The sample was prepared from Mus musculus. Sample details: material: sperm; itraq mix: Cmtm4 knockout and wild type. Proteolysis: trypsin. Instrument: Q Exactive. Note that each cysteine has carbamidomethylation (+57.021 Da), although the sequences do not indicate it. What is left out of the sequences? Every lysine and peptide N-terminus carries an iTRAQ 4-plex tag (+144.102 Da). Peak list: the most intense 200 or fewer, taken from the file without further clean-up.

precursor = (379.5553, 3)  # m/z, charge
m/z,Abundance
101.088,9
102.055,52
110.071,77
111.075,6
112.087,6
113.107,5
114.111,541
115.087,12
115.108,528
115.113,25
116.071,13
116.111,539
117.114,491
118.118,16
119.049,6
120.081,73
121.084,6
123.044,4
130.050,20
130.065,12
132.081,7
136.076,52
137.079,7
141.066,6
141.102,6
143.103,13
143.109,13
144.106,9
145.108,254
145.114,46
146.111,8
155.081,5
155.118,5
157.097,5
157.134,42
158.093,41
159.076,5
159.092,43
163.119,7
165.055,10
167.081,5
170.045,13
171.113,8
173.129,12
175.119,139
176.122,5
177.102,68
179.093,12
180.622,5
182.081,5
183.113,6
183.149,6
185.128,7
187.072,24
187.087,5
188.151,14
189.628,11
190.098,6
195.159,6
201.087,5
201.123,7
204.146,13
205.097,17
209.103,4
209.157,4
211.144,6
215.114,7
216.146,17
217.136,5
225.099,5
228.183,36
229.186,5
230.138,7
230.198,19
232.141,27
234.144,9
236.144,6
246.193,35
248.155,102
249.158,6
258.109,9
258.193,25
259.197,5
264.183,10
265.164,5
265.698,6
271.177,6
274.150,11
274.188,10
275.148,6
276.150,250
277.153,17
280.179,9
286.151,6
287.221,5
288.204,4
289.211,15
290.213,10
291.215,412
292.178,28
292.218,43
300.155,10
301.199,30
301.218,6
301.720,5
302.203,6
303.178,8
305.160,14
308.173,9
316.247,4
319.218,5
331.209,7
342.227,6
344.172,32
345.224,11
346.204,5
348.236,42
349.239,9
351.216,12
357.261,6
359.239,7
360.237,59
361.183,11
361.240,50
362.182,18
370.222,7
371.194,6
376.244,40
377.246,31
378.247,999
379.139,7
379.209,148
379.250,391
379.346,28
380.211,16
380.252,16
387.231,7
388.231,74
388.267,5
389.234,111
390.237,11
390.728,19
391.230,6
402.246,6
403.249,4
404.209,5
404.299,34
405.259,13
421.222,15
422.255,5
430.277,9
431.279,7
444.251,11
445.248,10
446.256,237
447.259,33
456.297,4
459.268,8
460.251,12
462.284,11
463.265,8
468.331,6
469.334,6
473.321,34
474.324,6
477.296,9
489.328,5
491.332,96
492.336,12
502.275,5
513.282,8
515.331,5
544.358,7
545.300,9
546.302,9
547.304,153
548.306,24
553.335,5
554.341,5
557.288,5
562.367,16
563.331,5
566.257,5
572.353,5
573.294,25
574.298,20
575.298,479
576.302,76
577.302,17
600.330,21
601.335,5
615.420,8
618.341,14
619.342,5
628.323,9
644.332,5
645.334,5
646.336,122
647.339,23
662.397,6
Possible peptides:
1. MLGEALSK: 90%
Modified residues: only the fixed ones | Calculated mass: 1135.6515 Da | Error: -6.5 ppm | Intensity explained: 58% | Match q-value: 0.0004 | Order not shown by the fragments: none
Marked peaks: 291.215 y(1); 189.628 y(2)(2+); 491.332 y(3); 562.367 y(4); 276.150 b(1); 389.234 b(2); 446.256 b(3); 575.298 b(4); 646.336 b(5); 274.188 y(1)-NH3; 360.237 y(2)-H2O; 180.622 y(2)-H2O(2+); 473.321 y(3)-H2O; 544.358 y(4)-H2O; 422.255 y(7)-H2O(2+); 557.288 b(4)-H2O; 628.323 b(5)-H2O; 248.155 a(1); 547.304 a(4); 618.341 a(5); 157.134 internal-AL-CO; 159.076 internal-GE-CO; 171.113 internal-LG; 173.129 internal-LS-CO; 183.113 internal-LS-H2O; 185.128 internal-AL; 187.072 internal-GE; 201.087 internal-EA; 201.123 internal-LS; 258.109 internal-GEA; 300.155 internal-LGE; 371.194 internal-LGEA; 102.055 imm E; 145.108 intact tag; 114.111 reporter ion; 115.108 reporter ion; 115.113 reporter ion; 116.111 reporter ion; 117.114 reporter ion; 118.118 reporter ion 13C; 146.111 intact tag 13C; 249.158 a(1) 13C; 277.153 b(1) 13C; 292.218 y(1) 13C; 390.237 b(2) 13C; 447.259 b(3) 13C; 474.324 y(3)-H2O 13C; 492.336 y(3) 13C; 548.306 a(4) 13C; 576.302 b(4) 13C; 577.302 b(4) 13C2; 619.342 a(5) 13C; 647.339 b(5) 13C